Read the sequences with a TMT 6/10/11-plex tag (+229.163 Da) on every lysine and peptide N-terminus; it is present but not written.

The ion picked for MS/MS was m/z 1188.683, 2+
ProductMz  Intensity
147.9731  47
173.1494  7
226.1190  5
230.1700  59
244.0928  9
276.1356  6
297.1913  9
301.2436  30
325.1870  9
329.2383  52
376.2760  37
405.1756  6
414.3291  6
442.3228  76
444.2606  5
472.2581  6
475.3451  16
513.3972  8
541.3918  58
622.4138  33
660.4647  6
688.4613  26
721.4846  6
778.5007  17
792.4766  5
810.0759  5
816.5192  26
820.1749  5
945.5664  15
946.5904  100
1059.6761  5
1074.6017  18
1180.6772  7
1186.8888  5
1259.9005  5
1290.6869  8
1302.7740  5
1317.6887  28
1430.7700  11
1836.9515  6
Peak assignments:
- y1, 376.2760
- y2, 475.3451
- y3, 622.4138
- y4, 721.4846
- y5, 778.5007
- y7, 946.5904
- y8, 1059.6761
- y10, 1302.7740
- b1, 329.2383
- b2, 442.3228
- b3, 541.3918
- b4, 688.4613
- b5, 816.5192
- b6, 945.5664
- b7, 1074.6017
- b9, 1317.6887
- b10, 1430.7700
- a1, 301.2436
- a2, 414.3291
- a3, 513.3972
- a4, 660.4647
- internal PAG, 226.1190
- internal EN, 244.0928
- internal FQ, 276.1356
- internal PAGV, 325.1870
- internal FQE, 405.1756
- internal PAGVF, 472.2581
- tag ion, 230.1700
Interpretation: VLVFQEENEIPAGVFVK
ID confidence: 0.99
Modified residues: only the fixed ones | Explained intensity: 86% | Bonds covered: 14 of 16 | Residues the ladder does not order: N8-E9, P11-A12

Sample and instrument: Derived from Canis lupus familiaris. The sample: strain: MDCK-II. The peptides result from digestion with trypsin. Spectra from Orbitrap Fusion Lumos.